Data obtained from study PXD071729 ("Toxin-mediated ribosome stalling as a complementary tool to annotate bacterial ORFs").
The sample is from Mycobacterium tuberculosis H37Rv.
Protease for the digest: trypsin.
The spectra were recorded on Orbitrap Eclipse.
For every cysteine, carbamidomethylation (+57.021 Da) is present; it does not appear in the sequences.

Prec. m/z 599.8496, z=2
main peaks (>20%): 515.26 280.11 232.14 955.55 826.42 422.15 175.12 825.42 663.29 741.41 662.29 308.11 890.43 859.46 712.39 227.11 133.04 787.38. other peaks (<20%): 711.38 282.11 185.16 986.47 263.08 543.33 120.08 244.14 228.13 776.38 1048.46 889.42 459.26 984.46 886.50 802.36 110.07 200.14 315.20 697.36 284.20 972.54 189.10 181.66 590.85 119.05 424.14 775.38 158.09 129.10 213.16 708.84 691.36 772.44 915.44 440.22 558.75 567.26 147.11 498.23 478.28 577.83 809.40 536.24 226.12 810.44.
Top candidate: SRPQVELLTR
Confidence in the match: 90%
Lower-ranked matches: none in contention
Elemental formula: C51H91N17O16; Matched intensity: 12%; Backbone bonds with an ion: 3 of 9; From protein: Uncharacterized protein Rv0508 (Rv0508, P9WKS9); Location: 2-11; Observed mass: 1197.685 Da; Residues whose order the peaks leave open: S1-R2, P3-E6, L7-T9
Peak annotations: 175.12: y(1) | 955.55: y(8) | 478.28: y(8) 2+ | 244.14: b(2) | 697.36: b(6) | 158.09: y(1)-NH3 | 227.11: b(2)-NH3
Probably mixed in: CFNIM(ox)PADGR, 2+, precursor 598.76. Ions: 232.14: y(2) | 308.11: b(2) | 422.15: b(3) | 515.26: y(5) | 662.29: y(6) | 775.38: y(7) | 889.42: y(8)